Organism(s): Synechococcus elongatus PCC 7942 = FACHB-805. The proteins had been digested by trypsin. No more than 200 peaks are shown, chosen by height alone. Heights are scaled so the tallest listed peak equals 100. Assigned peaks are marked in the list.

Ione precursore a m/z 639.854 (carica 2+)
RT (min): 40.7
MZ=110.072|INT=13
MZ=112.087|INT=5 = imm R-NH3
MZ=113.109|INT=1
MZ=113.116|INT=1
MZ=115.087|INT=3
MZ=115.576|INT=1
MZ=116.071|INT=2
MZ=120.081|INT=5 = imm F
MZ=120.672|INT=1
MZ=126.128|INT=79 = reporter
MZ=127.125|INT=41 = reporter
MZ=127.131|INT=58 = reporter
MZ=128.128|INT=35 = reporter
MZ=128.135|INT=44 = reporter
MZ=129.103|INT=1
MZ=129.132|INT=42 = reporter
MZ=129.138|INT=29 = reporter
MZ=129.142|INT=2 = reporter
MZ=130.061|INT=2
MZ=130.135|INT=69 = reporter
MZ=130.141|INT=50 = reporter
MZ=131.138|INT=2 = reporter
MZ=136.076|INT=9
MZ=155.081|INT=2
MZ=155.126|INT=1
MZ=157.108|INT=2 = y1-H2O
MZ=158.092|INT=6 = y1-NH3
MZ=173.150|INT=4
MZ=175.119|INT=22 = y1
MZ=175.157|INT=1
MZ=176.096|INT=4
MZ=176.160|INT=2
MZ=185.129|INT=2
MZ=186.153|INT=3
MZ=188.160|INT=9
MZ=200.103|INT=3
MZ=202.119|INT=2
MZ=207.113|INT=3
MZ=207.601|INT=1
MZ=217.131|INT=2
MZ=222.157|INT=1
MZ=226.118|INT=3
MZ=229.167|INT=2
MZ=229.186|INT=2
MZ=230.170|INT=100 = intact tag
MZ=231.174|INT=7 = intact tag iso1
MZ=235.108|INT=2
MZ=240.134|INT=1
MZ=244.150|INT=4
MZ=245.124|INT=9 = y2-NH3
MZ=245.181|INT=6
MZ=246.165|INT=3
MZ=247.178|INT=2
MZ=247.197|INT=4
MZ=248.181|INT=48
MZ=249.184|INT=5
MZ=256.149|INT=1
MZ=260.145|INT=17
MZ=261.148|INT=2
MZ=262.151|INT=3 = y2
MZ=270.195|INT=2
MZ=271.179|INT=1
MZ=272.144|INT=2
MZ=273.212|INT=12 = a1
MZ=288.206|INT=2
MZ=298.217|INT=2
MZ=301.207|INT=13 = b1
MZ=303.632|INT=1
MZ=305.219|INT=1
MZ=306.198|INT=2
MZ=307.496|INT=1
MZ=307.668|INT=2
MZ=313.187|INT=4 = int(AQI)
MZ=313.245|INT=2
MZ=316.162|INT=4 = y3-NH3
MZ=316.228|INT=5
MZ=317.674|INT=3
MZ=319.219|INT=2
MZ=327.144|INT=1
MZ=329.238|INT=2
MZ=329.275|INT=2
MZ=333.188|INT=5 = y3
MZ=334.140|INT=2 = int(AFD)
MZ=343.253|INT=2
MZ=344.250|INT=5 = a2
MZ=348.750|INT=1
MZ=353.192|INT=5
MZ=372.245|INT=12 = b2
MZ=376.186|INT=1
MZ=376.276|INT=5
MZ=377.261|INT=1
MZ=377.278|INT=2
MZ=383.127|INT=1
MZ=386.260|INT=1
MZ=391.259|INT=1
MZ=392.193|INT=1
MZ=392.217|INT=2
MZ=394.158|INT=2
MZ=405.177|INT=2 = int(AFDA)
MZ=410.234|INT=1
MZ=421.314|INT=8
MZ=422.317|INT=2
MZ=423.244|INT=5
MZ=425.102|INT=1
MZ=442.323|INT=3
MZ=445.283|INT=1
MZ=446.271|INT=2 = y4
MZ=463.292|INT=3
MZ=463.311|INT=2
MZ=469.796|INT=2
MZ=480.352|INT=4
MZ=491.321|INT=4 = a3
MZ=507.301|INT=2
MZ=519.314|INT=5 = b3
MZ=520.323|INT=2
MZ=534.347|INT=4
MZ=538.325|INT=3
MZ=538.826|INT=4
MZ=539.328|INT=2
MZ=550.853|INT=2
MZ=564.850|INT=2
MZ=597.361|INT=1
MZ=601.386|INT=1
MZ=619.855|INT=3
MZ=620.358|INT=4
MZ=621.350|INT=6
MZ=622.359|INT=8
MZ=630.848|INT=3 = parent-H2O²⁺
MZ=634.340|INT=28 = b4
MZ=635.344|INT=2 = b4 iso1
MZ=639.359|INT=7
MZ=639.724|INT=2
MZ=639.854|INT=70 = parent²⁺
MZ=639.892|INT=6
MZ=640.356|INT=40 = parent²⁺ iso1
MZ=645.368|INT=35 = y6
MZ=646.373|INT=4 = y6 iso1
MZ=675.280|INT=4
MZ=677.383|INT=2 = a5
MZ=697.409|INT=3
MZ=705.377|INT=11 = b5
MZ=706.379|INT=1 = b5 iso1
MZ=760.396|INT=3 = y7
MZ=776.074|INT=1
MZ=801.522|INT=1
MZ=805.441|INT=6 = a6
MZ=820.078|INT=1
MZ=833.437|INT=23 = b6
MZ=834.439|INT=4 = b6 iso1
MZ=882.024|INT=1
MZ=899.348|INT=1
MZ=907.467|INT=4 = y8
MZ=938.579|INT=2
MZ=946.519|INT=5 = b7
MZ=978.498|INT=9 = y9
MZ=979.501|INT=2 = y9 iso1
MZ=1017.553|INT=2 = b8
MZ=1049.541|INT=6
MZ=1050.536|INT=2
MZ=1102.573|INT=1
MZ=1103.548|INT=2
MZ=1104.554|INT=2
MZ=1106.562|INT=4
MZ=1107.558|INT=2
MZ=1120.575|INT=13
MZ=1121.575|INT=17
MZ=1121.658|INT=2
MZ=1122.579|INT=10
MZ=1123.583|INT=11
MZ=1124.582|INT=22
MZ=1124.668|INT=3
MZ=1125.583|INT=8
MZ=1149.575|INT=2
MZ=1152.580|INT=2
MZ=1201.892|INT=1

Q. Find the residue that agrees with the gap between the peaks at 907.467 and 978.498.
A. The step is 71.031; alanine (A) has residue mass 71.037 and matches it.

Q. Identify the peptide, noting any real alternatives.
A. [TMT6plex]-AAFDAQIASR, confident

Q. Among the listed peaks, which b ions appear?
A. b1, b2, b3, b4, b5, b6, b7 and b8.